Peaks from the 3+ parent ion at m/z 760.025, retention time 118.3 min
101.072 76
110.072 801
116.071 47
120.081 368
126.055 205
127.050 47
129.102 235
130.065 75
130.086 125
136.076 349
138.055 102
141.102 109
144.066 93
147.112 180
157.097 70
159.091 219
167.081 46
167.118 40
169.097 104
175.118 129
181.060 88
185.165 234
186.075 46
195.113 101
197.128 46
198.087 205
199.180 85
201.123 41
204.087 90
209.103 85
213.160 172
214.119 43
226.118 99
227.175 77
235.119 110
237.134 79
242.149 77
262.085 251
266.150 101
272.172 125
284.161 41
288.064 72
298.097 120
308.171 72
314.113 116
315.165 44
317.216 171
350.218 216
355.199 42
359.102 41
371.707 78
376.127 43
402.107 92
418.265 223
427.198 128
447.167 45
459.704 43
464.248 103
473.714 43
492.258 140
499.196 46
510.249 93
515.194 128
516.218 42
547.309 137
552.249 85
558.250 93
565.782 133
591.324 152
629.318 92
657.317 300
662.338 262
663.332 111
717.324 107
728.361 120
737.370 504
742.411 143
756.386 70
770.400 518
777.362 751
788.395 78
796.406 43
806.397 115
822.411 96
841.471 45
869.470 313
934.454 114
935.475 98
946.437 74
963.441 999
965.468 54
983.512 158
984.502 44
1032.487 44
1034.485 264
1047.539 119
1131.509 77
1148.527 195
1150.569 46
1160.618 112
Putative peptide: LVHC[+57.0215]FLVNM[+15.9949]NAWDDETGIK (99%)
Intensity explained: 57% | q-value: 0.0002
Peak labels:
imm. H 110.07
imm. F 120.08
y1-H2O 129.10
y1-NH3 130.09
y1 147.11
imm. W 159.09
a2 185.17
y4-NH3++ 201.12
b2 213.16
internal VN 214.12
internal VH 237.13
internal NM[+15.9949] 262.09
internal HC[+57.0215] 298.10
y3 317.22
b3 350.22
internal NM[+15.9949]N 376.13
y4 418.27
internal NM[+15.9949]NA 447.17
y8-NH3++ 473.71
b8++ 492.26
b4 510.25
y5 547.31
internal HC[+57.0215]FL 558.25
b9++ 565.78
a5 629.32
b5 657.32
y6 662.34
a6 742.41
b6 770.40
y7 777.36
a7 841.47
b7 869.47
y8 963.44
b8 983.51
y9 1034.49
y10 1148.53

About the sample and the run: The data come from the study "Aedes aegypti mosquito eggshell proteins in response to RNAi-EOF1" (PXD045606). Organism(s): Aedes aegypti aegypti. Recorded for this sample: material: eggshell from mature ovarian follicles; extract: 6 M guanidine hydrochloride extraction, gel band; time: 4 days after blood meal. Cleaved with trypsin. Data were collected on Q Exactive Plus.